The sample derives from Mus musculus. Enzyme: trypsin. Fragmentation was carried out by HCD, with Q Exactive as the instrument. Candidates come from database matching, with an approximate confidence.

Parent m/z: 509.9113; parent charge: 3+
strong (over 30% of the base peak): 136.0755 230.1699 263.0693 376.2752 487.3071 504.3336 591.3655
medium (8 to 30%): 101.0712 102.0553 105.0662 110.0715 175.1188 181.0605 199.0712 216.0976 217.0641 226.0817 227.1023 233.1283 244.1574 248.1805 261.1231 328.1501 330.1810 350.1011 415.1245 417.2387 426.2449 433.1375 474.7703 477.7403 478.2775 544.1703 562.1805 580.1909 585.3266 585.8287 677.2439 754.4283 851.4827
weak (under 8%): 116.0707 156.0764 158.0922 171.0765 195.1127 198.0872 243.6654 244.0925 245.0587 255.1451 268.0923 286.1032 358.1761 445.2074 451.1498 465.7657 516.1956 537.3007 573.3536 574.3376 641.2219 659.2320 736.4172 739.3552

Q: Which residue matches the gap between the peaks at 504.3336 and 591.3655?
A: A residue mass of 87.0320, that of serine (S), matches the observed gap of 87.0319.

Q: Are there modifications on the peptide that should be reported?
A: Yes. What should be reported: oxidation on M1 and a TMT 6/10/11-plex tag on K11.

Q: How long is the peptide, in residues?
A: Its length is 11 residues.

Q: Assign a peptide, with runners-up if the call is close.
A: M(+15.99)DSTEPPYSQK(+229.16)
How sure: 99%

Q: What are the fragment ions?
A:
mz,ion
101.0712,Imm-Q
102.0553,Imm-E
136.0755,Imm-Y
195.1127,internal PP
198.0872,internal SQ-18
199.0712,b2-64
216.0976,internal SQ
227.1023,internal EP
230.1699,whole tag
233.1283,internal PY-28
244.1574,y2-17(2+)
245.0587,b2-18
261.1231,internal PY
263.0693,b2
286.1032,b3-64
328.1501,internal TEP
350.1011,b3
358.1761,internal PPY
376.2752,y1
417.2387,y5-18(2+)
426.2449,y5(2+)
433.1375,b4-18
445.2074,internal PPYS
451.1498,b4
465.7657,y6-18(2+)
474.7703,y6(2+)
487.3071,y2-17
504.3336,y2
516.1956,b5-64
562.1805,b5-18
573.3536,y3-18
574.3376,y3-17
580.1909,b5
591.3655,y3
659.2320,b6-18
677.2439,b6
736.4172,y4-18
754.4283,y4
851.4827,y5

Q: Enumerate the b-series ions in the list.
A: b2, b3, b4, b5 and b6.